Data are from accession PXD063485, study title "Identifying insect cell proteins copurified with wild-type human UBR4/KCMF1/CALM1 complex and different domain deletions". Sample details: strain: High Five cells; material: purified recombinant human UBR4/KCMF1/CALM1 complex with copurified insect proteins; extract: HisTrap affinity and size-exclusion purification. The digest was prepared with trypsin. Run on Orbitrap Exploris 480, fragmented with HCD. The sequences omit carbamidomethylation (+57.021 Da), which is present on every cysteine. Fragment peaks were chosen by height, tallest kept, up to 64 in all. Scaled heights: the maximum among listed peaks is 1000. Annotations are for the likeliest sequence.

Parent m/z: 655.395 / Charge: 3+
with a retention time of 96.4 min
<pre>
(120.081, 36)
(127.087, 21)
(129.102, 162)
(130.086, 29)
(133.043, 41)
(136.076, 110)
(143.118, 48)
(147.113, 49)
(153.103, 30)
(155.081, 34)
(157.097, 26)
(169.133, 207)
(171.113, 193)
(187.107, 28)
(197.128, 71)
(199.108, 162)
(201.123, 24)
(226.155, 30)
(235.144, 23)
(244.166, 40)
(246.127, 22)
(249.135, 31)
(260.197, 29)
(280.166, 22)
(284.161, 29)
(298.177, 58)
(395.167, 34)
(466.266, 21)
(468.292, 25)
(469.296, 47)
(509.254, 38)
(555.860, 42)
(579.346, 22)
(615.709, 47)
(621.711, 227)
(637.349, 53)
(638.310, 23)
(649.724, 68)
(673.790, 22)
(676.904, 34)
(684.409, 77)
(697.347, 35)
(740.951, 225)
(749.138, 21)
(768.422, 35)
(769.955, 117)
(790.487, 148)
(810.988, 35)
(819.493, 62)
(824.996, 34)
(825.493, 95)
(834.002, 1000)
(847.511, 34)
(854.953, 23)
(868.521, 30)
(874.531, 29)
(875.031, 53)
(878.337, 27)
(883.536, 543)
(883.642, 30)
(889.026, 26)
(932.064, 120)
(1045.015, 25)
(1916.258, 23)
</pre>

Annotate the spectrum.
y_1 +K at 147.11, y_2 +P at 244.17, y_10²⁺ at 555.86, y_12²⁺ +QE at 684.41, y_13²⁺ +L at 740.95, y_14²⁺ +V at 790.49, y_15²⁺ +S at 834.00, y_16²⁺ +V at 883.54, y_17²⁺ +P at 932.06, y_17³⁺ at 621.71, b_2 +TP at 199.11, b_3 +V at 298.18, y_1-H2O at 129.10, y_1-NH3 at 130.09, y_2-H2O at 226.16, y_15-H2O²⁺ at 825.00, y_15-NH3²⁺ at 825.49, y_16-H2O²⁺ at 874.53, y_16-NH3²⁺ at 875.03, b_3-H2O at 280.17, b_5-H2O at 466.27, b_6-H2O at 579.35, a_2 at 171.11, prec-NH3³⁺ at 649.72, internal PV-CO at 169.13, internal VS at 187.11, internal PV at 197.13, internal TV at 201.12, internal PVS at 284.16

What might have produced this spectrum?
TPVSVLQELLARRGTVPK (almost certain)